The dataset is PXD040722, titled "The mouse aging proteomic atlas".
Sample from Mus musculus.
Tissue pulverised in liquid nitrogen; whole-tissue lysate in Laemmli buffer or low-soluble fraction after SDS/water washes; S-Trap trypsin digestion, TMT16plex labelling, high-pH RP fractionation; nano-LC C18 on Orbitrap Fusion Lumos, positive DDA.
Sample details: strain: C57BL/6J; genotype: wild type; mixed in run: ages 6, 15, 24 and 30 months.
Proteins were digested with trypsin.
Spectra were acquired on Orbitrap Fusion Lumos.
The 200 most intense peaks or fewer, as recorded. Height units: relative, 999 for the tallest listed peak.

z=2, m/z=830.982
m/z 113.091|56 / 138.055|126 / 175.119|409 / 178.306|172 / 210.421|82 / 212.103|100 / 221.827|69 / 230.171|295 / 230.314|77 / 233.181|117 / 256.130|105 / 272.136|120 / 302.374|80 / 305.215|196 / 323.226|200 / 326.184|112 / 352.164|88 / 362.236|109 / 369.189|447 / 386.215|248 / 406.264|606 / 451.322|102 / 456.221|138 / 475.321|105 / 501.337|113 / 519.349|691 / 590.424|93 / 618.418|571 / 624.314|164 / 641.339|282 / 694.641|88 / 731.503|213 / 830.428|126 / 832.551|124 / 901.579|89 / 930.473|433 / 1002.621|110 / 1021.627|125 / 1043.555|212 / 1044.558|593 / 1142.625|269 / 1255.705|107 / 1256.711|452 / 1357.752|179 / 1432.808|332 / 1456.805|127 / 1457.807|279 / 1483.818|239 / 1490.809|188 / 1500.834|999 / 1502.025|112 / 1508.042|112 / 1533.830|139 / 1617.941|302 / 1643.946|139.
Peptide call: (+304.21)-TLVITSTPASPNR
Confidence in the match: high
Alternatives: none close
PTMs: a TMTpro tag on the N-terminus; Molecular formula: C66[13C]7H126N18[15N]2O23; Explained intensity: 47%; Backbone bonds with an ion: 7 of 12; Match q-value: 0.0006; From protein: Guanine nucleotide exchange factor for Rab-3A (Rab3il1, Q8VDV3); Protein's organism: Mus musculus
Marked peaks: y1 at 175.119, PN internal at 212.103, PAS internal at 256.130, y2-NH3 at 272.136, whole tag at 305.215, y3-NH3 at 369.189, y3 at 386.215, b1 at 406.264, y4-NH3 at 456.221, b2-H2O at 501.337, b2 at 519.349, a3 at 590.424, b3 at 618.418, y6-NH3 at 624.314, y6 at 641.339, b4 at 731.503, b6-H2O at 901.579, y9 at 930.473, b7-H2O at 1002.621, y10 at 1043.555, y11 at 1142.625, y12 at 1255.705